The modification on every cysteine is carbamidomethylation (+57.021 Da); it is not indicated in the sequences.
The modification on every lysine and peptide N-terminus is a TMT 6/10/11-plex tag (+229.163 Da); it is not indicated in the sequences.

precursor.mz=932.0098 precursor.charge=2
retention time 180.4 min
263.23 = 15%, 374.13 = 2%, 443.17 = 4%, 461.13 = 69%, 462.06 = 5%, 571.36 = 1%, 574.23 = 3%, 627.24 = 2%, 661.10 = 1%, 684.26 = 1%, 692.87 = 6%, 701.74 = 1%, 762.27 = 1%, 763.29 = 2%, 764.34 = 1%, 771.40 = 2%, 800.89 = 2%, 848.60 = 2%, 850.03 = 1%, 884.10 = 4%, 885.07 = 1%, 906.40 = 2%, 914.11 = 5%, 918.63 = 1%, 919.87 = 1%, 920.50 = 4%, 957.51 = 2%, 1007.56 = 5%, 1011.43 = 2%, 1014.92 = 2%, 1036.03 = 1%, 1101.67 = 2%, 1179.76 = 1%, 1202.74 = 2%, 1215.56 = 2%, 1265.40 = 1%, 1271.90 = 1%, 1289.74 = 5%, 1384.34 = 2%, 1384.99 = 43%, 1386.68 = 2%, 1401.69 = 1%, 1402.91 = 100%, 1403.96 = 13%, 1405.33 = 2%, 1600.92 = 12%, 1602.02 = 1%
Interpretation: IVELSWGSTSIPTPF
Est. probability: 99%
Other candidates: none found
Modified residues: only the fixed ones
Elemental formula: C85[13C]4H136N17[15N]O25
Error: +1.2 ppm
Intensity explained: 81%
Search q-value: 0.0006
Source protein: Nodal modulator 3 (PAPYR_3891, A0ABQ8UQM5)
Protein positions: 196-210
Species: Paratrimastix pyriformis
Observed mass: 1862.005 Da
Peptide ends: one end was not made by the enzyme
Order not shown by the fragments: I1-W6, G7-S8, P12-T13, P14-F15
Ions assigned: 1402.91 [b11], 461.13 [y4], 1384.99 [b11-18], 263.23 [y2], 1403.96 [b11 13C], 1600.92 [b13], 462.06 [y4 13C], 1289.74 [b10], 443.17 [y4-18], 574.23 [y5], 1101.67 [b8], 1202.74 [b9], 906.40 [y9], 1602.02 [b13 13C]

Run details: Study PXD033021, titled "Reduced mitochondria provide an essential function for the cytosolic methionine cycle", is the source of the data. The sample material stems from Paratrimastix pyriformis. The sample: material: cells; tmt channels: differential centrifugation subcellular fractions (LOPIT). Digest: trypsin. Precursors were fragmented using CID; instrument: Orbitrap Fusion. Fragment tolerance: 0.5 m/z.